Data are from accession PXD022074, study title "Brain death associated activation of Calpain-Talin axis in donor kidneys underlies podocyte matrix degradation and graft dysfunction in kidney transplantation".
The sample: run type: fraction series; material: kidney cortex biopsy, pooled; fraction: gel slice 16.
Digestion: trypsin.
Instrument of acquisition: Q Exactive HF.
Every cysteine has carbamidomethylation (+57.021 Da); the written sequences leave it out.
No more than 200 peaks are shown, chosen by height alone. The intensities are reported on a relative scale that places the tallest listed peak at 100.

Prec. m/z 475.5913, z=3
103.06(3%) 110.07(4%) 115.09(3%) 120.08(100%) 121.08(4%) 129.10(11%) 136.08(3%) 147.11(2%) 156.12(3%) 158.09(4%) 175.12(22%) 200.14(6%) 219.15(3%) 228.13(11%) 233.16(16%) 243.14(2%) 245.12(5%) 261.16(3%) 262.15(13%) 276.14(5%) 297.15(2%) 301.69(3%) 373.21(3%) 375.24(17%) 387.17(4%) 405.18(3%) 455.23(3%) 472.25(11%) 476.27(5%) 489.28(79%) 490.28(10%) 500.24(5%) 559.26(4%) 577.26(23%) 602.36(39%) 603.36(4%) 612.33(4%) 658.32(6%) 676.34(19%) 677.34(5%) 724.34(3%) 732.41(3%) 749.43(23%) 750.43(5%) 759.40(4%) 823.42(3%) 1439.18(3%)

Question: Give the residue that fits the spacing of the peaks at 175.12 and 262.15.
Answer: Between the peaks lies a gap of 87.03, matching serine (S), for which the residue mass is 87.03.

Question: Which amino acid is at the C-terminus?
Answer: That is arginine (R).

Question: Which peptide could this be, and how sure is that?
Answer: M(ox)KETAVFINISR
Estimated probability: 99%
Also possible: none in contention

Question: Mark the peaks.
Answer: {"175.12": "y1", "262.15": "y2", "375.24": "y3", "489.28": "y4", "602.36": "y5", "301.69": "y5^2", "749.43": "y6", "276.14": "b2", "405.18": "b3", "577.26": "b5", "676.34": "b6", "158.09": "y1-NH3", "245.12": "y2-NH3", "472.25": "y4-NH3", "387.17": "b3-H2O", "559.26": "b5-H2O", "658.32": "b6-H2O", "759.40": "b7-CH4SO", "200.14": "int(IN-CO)", "228.13": "int(IN)", "233.16": "int(FI-CO)", "261.16": "int(FI)", "120.08": "imm. F", "121.08": "imm. F M+1", "490.28": "y4 M+1", "603.36": "y5 M+1", "677.34": "b6 M+1", "750.43": "y6 M+1"}

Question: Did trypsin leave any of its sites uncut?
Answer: 1 (after K2).

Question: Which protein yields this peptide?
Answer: Glyoxylate reductase/hydroxypyruvate reductase (GRHPR, Q9UBQ7), residues 234 to 245.

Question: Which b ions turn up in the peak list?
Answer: b2, b3, b5 and b6.

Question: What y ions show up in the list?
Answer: y1, y2, y3, y4, y5 and y6.